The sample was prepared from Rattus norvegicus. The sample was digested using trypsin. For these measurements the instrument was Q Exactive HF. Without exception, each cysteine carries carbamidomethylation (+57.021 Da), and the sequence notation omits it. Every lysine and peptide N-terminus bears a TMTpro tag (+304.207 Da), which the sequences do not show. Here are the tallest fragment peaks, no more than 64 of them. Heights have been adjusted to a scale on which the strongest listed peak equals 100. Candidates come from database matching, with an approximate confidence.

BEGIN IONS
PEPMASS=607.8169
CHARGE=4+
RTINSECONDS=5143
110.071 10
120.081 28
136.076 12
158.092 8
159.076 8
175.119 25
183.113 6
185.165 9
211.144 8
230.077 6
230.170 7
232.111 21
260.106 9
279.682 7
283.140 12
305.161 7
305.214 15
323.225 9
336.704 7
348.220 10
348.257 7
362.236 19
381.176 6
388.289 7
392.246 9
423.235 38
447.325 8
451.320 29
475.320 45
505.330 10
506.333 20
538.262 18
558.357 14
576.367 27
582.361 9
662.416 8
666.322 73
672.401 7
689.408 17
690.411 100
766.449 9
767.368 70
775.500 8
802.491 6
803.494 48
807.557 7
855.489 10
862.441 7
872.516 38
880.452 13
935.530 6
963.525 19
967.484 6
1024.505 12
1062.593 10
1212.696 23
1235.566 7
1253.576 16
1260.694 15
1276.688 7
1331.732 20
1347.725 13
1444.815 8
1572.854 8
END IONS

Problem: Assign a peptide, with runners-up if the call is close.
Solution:
1. GITNLCVIGGDGSLTGADTFR (0.99)

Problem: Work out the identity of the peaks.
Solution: {"b4+": 690.411, "y6+": 666.322, "y7+": 767.368, "b5+": 803.494, "b2+": 475.320, "y3+": 423.235, "imm F": 120.081, "b3+": 576.367, "y1+": 175.119, "internal CV-CO": 232.111, "b1+": 362.236, "b6+": 963.525, "y4+": 538.262, "y13+": 1253.576, "intact tag": 305.214, "b3-H2O+": 558.357, "y8+": 880.452, "y10+": 1024.505, "b7+": 1062.593, "internal CV": 260.106, "a5+": 775.500, "internal TG": 159.076, "a2+": 447.325, "y1-NH3+": 158.092, "a4+": 662.416, "y2-NH3+": 305.161, "y8-H2O+": 862.441, "y13-H2O+": 1235.566, "b4-H2O+": 672.401, "a6+": 935.530, "internal GGD": 230.077, "y9+": 967.484}

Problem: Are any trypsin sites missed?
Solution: None were missed.

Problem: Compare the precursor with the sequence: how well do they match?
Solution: The calculated m/z is 607.8170, so the error is -0.2 ppm.

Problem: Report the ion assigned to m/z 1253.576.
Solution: m/z 1253.576 is identified as y13+, representing the last 13 residues (GGDGSLTGADTFR), charge 1+.

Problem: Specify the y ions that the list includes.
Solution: y1, y3, y4, y6, y7, y8, y9, y10 and y13.